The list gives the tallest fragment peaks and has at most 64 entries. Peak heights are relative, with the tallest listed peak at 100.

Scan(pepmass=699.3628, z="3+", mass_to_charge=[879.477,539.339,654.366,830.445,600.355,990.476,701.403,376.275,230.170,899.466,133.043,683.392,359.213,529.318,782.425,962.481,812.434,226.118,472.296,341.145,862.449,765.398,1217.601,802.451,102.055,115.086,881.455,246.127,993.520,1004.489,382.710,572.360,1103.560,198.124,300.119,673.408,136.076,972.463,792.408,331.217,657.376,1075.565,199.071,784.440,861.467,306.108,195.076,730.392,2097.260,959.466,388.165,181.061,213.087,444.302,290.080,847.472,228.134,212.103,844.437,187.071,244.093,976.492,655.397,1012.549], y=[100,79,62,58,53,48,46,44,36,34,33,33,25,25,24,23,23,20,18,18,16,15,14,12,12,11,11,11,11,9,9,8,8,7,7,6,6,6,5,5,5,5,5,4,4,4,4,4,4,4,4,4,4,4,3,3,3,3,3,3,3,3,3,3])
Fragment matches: 376.275 y1 | 539.339 y2 | 654.366 y3 | 782.425 y4 | 879.477 y5 | 993.520 y6 | 359.213 b1 | 472.296 b2 | 529.318 b3 | 600.355 b4 | 701.403 b5 | 830.445 b6 | 990.476 b7 | 1103.560 b8 | 1217.601 b9 | 765.398 y4-NH3 | 382.710 y4-H2O²⁺ | 861.467 y5-H2O | 862.449 y5-NH3 | 976.492 y6-NH3 | 683.392 b5-H2O | 812.434 b6-H2O | 972.463 b7-H2O | 331.217 a1 | 444.302 a2 | 572.360 a4 | 673.408 a5 | 802.451 a6 | 962.481 a7 | 1075.565 a8 | 198.124 int(PQ-CO) | 212.103 int(NP) | 226.118 int(PQ) | 228.134 int(IN) | 244.093 int(QD) | 290.080 int(EC[+57.0215]) | 341.145 int(PQD) | 388.165 int(C[+57.0215]IN) | 102.055 immonium E | 133.043 immonium C(cam) | 136.076 immonium Y | 230.170 tag ion
Possible sequences:
#1 [+229.1629]-ELGATEC[+57.0215]INPQDYK[+229.1629] (confidence 0.99)
Modified residues: a TMT 6/10/11-plex tag on the N-terminus, carbamidomethylation on C7 and a TMT 6/10/11-plex tag on K14
Calculated monoisotopic mass: 2095.0662 Da
Residues the ladder does not order: none

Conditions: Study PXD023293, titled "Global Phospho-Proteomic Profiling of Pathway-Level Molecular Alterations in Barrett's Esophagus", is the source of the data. Organism of origin: Homo sapiens. Conditions of this sample: material: esophageal biopsy; multiplexed: Barrett's esophagus, paired adjacent normal and non-Barrett's control biopsies. Protein cleavage by trypsin. The mass spectrometer was Q Exactive HF-X. These are deconvoluted peaks, so an ion of higher charge, the precursor included, can appear at its 1+ m/z.